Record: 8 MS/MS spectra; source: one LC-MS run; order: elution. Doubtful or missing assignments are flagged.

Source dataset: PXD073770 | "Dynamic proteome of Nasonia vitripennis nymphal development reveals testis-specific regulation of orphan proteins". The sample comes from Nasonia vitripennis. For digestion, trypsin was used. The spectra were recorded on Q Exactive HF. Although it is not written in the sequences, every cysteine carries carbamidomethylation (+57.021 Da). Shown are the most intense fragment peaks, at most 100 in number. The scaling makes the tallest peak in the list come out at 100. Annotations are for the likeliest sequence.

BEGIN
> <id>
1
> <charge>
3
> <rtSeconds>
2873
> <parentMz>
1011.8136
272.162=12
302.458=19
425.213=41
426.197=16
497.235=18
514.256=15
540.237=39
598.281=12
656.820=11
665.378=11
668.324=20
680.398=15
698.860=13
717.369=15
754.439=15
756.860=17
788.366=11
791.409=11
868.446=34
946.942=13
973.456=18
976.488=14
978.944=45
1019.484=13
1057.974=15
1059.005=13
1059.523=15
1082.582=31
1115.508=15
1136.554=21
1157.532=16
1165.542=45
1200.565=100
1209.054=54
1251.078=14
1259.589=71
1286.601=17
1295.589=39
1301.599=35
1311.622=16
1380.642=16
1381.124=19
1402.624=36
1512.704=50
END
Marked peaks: b3 = 272.162; y3 = 425.213; b5-NH3 = 426.197; b6-NH3 = 497.235; b6 = 514.256; y4 = 540.237; b7-NH3 = 598.281; y5 = 668.324; y13 2+ = 756.860; y7 = 868.446; y19 2+ = 1057.974; y9 = 1082.582; y21 2+ = 1165.542; y22-NH3 2+ = 1200.565; y22 2+ = 1209.054; y23-NH3 2+ = 1251.078; y23 2+ = 1259.589; y24-NH3 2+ = 1286.601; b26-NH3 2+ = 1295.589; y11 = 1311.622; y26 2+ = 1380.642; y13 = 1512.704
Candidates, best first: {"GLTGNATSTNSNSNSISNNDTLSLKDSYR isolated at M+2": "80%", "GLTGN(deam)ATSTNSNSNSISNNDTLSLKDSYR isolated at M+1": "5%"}
The extra dalton could be deamidation or an isotope peak.

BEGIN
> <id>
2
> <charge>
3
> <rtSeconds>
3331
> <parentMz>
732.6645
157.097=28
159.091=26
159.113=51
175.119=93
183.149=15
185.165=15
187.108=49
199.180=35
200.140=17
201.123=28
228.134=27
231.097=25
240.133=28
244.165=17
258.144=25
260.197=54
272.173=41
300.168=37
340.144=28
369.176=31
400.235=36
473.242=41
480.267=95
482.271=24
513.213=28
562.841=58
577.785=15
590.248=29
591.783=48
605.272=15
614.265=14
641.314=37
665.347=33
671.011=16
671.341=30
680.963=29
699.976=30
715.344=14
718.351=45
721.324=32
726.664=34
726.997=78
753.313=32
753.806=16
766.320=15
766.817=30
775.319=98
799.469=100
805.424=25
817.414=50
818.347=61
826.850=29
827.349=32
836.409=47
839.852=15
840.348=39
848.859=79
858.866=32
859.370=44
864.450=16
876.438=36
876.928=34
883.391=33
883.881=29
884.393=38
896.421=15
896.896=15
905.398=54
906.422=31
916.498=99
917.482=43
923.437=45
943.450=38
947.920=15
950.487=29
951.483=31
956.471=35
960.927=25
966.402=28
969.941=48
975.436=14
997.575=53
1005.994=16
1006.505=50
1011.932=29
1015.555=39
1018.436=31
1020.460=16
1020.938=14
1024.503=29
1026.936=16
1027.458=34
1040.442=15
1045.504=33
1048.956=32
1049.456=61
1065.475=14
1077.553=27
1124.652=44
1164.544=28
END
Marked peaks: b2 = 157.097; y1 = 175.119; b3-H2O = 240.133; b3 = 258.144; b4-H2O = 369.176; y4 = 480.267; y6 = 665.347; precursor-H2O 3+ = 726.664; precursor-NH3 3+ = 726.997; y14-H2O 2+ = 766.320; y14-NH3 2+ = 766.817; y14 2+ = 775.319; y8 = 836.409; y15-H2O 2+ = 839.852; y15-NH3 2+ = 840.348; y15 2+ = 848.859; y16-NH3 2+ = 896.896; y16 2+ = 905.398; y9-NH3 = 906.422; y9 = 923.437; y17-H2O 2+ = 960.927; y18-NH3 2+ = 1011.932; y18 2+ = 1020.460; y10 = 1024.503; y19-NH3 2+ = 1040.442; y19 2+ = 1048.956; y19 2+ isotope = 1049.456
Candidates, best first: {"VGTEIFPNEFTSGNGQPAHR with a calcium ion in place of two protons (+37.947 Da); the site is not settled": "90%"}

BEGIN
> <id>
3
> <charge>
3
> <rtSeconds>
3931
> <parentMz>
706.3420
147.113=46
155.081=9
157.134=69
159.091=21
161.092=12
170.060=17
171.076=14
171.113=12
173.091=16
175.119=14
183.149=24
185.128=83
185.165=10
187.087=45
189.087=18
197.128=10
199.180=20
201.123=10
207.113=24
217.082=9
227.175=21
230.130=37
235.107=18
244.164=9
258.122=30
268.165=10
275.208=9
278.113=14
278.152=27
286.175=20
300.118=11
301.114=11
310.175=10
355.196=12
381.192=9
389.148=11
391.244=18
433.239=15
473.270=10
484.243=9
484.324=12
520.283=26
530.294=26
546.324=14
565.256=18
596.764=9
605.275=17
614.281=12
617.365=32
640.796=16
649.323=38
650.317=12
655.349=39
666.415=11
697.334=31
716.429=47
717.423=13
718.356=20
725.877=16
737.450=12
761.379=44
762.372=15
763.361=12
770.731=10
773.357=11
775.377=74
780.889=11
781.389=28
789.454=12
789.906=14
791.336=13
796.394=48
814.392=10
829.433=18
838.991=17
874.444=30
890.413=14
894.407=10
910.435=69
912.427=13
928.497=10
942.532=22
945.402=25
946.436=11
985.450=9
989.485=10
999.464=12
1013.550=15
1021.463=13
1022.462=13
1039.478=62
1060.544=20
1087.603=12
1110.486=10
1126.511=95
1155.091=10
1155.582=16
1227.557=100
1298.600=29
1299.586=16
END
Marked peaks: y1 = 147.113; a2 = 207.113; b2 = 235.107; y5 = 473.270; y6 = 530.294; y8 = 718.356; y9 = 775.377; y10 = 874.444; b17-H2O 2+ = 912.427; b19 2+ = 985.450
Candidates, best first: {"YAMDKYN(deam)LEIVGGMGPTAGK isolated at M+1": "55%", "YAMDKYNLEIVGGMGPTAGK isolated at M+2": "30%", "none of these": "15%"}
The extra dalton could be deamidation or an isotope peak.

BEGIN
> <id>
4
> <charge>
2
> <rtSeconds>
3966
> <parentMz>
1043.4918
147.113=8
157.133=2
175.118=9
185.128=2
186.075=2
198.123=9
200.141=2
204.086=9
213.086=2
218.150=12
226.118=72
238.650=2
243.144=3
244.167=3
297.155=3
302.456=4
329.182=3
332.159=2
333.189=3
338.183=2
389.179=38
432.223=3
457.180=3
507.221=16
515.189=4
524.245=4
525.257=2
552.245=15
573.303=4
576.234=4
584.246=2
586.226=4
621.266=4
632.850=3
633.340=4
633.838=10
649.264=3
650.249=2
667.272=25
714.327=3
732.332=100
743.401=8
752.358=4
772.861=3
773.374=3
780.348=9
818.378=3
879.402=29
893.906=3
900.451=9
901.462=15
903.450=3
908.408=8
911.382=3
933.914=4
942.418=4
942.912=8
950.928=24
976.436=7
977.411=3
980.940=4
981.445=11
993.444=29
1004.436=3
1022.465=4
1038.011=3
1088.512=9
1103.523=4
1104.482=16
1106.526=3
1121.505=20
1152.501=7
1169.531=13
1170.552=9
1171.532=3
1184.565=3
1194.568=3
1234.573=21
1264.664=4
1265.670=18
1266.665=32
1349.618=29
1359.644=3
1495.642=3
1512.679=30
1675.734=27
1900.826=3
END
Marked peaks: y1 = 147.113; a2 = 157.133; b2 = 185.128; internal-PQ-CO = 198.123; y2-H2O = 200.141; y2 = 218.150; internal-PQ = 226.118; internal-APQ = 297.155; y3-H2O = 329.182; internal-PQY = 389.179; y4 = 507.221; internal-PQCE = 515.189; y9-H2O 2+ = 552.245; b5 = 573.303; internal-PQCEA = 586.226; internal-PQYYD = 667.272; y6-H2O = 714.327; y6 = 732.332; y7 = 879.402; y15-NH3 2+ = 942.418; y15-NH3 2+ isotope = 942.912; y15 2+ = 950.928; y8 = 993.444; y9-NH3 = 1104.482; y9 = 1121.505; y10 = 1234.573; y11 = 1349.618; y12-NH3 = 1495.642; y12 = 1512.679; y13 = 1675.734
Candidates, best first: {"IAPQYYDLQNFPQCEAK isolated at M+1": "99%"}
Formula: C94H137N23O29S | Share of listed intensity explained: 65% | Bonds covered: 12 of 16

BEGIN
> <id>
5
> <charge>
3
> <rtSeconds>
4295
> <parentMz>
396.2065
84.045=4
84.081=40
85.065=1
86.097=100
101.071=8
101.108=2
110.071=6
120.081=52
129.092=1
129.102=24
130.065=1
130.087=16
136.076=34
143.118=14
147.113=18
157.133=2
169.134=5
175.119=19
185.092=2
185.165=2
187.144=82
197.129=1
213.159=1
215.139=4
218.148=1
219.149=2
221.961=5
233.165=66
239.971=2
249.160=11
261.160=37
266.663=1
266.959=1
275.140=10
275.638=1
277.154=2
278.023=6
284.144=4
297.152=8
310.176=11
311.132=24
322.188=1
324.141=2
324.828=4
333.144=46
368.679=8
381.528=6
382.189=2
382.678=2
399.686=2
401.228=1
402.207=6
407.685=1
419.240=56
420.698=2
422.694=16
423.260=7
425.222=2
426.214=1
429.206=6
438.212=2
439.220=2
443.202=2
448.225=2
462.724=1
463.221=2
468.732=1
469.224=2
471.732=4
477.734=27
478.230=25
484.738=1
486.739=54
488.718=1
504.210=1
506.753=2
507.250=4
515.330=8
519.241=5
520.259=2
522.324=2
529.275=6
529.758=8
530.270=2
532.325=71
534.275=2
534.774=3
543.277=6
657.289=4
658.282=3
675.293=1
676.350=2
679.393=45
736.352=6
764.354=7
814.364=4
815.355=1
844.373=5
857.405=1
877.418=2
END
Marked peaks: Imm-K-NH3 = 84.081; Imm-L/I = 86.097; Imm-K = 101.108; y1-H2O = 129.102; y1-NH3 = 130.087; Imm-Y = 136.076; y1 = 147.113; a2 = 187.144; b2-H2O = 197.129; b2 = 215.139; y2 = 310.176; y8 3+ = 324.828; y3 = 423.260; y7-H2O 2+ = 429.206; y7 2+ = 438.212; y8-H2O 2+ = 477.734; y8-NH3 2+ = 478.230; y8 2+ = 486.739; y4 = 522.324; y9-H2O 2+ = 534.275; y9-NH3 2+ = 534.774; y9 2+ = 543.277; y5-H2O = 657.289; y5-NH3 = 658.282; y5 = 675.293; a7 = 736.352; b7 = 764.354; y7-H2O = 857.405
Candidates, best first: {"TLPSIDVLYK with a calcium ion in place of two protons (+37.947 Da); the site is not settled": "90%"}

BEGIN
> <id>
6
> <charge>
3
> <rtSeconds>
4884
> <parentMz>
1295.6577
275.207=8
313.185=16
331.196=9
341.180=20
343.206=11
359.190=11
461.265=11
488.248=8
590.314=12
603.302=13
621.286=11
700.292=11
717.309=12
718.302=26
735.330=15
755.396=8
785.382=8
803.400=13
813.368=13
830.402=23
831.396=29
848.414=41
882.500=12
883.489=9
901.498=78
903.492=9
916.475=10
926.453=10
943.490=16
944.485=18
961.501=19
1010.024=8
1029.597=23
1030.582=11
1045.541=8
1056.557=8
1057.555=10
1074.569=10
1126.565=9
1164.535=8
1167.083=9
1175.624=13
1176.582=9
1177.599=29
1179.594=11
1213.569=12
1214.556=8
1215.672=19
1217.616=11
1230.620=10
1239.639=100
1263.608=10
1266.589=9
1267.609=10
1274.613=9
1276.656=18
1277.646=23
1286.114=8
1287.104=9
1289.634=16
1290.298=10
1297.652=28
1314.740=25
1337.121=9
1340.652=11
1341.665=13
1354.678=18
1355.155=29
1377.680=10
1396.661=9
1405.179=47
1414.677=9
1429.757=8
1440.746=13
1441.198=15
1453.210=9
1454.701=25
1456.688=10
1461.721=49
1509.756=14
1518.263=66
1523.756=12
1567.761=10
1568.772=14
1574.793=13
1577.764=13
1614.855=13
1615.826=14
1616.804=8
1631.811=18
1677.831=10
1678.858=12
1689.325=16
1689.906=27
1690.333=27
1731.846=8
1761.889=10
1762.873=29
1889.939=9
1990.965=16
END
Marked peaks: y2 = 275.207; a4 = 331.196; b4-H2O = 341.180; b4 = 359.190; y4 = 461.265; b5-H2O = 488.248; y5 = 590.314; b6 = 621.286; b7-H2O = 717.309; b7-NH3 = 718.302; b7 = 735.330; b8-H2O = 830.402; b8-NH3 = 831.396; b8 = 848.414; y8-H2O = 883.489; y8 = 901.498; b9-H2O = 943.490; b9-NH3 = 944.485; b9 = 961.501; y9 = 1029.597; b10-H2O = 1056.557; b10-NH3 = 1057.555; b10 = 1074.569; b11 = 1175.624; y10 = 1215.672; y21-H2O 2+ = 1230.620; y21 2+ = 1239.639; y11 = 1314.740; y23 2+ = 1354.678; y24-NH3 2+ = 1396.661; y24 2+ = 1405.179; y12 = 1429.757; y25-NH3 2+ = 1453.210; y25 2+ = 1461.721; y26-NH3 2+ = 1509.756; y26 2+ = 1518.263; y27 2+ = 1574.793; y14 = 1614.855; b15 = 1631.811; y29 2+ = 1689.325; b31-NH3 2+ = 1731.846; y15 = 1761.889; y30 2+ = 1762.873; y16 = 1889.939
Candidates, best first: {"SGTIFDNILLTDDPEYAKQFGQDVWKPTIEGEKK isolated at M+2": "99%"}
Formula: C176H268N42O57 | Share of listed intensity explained: 56% | Bonds covered: 21 of 33

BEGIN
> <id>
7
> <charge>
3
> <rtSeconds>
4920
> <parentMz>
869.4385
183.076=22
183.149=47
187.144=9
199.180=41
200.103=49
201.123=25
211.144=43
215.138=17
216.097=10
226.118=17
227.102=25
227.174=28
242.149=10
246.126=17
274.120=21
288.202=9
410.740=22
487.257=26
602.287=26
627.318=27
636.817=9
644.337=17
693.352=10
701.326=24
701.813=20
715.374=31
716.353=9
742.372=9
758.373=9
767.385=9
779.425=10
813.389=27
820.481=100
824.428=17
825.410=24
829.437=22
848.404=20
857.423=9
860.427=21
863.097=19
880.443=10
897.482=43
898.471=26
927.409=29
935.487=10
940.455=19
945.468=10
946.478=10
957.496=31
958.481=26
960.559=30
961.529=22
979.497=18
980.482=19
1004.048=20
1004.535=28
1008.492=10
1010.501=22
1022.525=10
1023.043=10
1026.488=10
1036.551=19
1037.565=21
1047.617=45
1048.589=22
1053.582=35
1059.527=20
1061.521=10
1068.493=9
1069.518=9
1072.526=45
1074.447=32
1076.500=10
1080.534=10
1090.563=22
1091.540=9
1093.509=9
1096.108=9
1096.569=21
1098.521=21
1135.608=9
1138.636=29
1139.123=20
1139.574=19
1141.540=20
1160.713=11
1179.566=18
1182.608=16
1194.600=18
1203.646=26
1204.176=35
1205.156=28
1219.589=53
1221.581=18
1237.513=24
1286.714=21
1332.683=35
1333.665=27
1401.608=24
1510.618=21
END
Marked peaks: y4 = 487.257; y5 = 602.287; b6-NH3 = 627.318; b11 2+ = 636.817; b6 = 644.337; b12 2+ = 693.352; y6 = 715.374; b13-NH3 2+ = 758.373; b8 = 829.437; precursor-NH3 3+ = 863.097; b16 2+ = 945.468; y8 = 957.496; b9 = 958.481; b18 2+ = 1059.527; y9 = 1072.526; y10 = 1219.589; y11 = 1332.683
Candidates, best first: {"IRDSTAGKEWQLFDELLDNTPR isolated at M+2": "90%"}
Formula: C114H178N32O38 | Share of listed intensity explained: 19% | Bonds covered: 10 of 21

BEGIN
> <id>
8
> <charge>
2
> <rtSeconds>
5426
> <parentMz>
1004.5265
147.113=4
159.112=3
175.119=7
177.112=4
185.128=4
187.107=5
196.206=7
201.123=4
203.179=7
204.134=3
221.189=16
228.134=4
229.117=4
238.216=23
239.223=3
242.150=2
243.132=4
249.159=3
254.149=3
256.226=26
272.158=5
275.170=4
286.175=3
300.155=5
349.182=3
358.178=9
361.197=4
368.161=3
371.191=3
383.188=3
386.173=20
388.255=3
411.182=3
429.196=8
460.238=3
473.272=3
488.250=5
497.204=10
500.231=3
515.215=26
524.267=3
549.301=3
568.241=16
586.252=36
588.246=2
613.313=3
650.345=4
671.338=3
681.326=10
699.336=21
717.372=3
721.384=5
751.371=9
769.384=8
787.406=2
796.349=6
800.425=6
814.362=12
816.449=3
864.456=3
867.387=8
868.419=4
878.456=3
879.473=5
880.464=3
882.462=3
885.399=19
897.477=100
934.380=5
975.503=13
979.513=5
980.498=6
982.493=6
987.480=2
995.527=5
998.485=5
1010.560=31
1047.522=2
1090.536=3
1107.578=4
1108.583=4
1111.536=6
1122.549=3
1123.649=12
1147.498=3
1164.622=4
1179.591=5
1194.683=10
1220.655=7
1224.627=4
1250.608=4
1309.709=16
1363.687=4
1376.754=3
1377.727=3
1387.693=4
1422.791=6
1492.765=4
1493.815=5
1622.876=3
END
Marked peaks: y1 = 147.113; b2 = 185.128; y2-NH3 = 187.107; y2 = 204.134; b3-H2O = 254.149; b3 = 272.158; y3 = 275.170; y4 = 388.255; b6-H2O = 613.313; y7 = 717.372; b8-H2O = 769.384; b8 = 787.406; y8 = 816.449; b9-H2O = 882.462; y9 = 979.513; precursor-NH3 2+ = 995.527; y10-NH3 = 1090.536; y10 = 1107.578; y10 isotope = 1108.583; y11 = 1220.655; y13 = 1376.754; b13-H2O = 1387.693
Candidates, best first: {"LASMLDGVLQYVDDVLAGK isolated at M+1": "90%"}
Formula: C89H147N21O29S | Share of listed intensity explained: 12% | Bonds covered: 12 of 18